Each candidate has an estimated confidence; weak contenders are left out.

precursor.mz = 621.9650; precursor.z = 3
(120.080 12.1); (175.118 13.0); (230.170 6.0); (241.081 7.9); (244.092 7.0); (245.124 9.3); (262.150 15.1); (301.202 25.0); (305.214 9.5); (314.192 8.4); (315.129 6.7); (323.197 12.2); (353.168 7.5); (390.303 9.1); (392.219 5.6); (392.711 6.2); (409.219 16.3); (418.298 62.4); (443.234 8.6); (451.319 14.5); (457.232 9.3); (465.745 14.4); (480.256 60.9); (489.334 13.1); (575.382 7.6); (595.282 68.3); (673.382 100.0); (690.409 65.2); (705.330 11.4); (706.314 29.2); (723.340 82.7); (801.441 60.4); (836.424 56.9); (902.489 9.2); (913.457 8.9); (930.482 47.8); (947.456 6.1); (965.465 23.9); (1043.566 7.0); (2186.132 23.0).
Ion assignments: 120.080 is imm(F) | 175.118 is y1 | 244.092 is internal DQ | 245.124 is y2-NH3 | 262.150 is y2 | 305.214 is cleaved tag | 315.129 is internal QDA | 353.168 is y6-H2O(2+) | 390.303 is a1 | 409.219 is y3 | 418.298 is b1 | 480.256 is y4 | 489.334 is b2 | 595.282 is y5 | 673.382 is b4-H3PO4 | 705.330 is y6-H2O | 706.314 is y6-NH3 | 723.340 is y6 | 801.441 is b5-H3PO4 | 836.424 is y7 | 930.482 is b6-H3PO4 | 947.456 is y8-H2O | 965.465 is y8 | 1043.566 is b7-H3PO4
Possible identities:
1. [+304.2071]-LAS[+79.9663]DQELQDAFSR (99%)
Error: -0.2 ppm
Share of listed intensity explained: 76%
Cleavages seen: 10 of 12
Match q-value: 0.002
Species: Mus musculus
Cleavage: one end was not made by the enzyme
Residues the ladder does not order: S3-Q5

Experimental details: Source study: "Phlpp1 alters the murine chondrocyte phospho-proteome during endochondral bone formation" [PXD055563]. Sample: Mus musculus. Conditions of this sample: material: chondrocytes; extract: phosphopeptide enriched (Fe-NTA); fraction: 01. Peptides were generated by digestion with trypsin. Measurements were performed with Orbitrap Fusion Lumos as the instrument.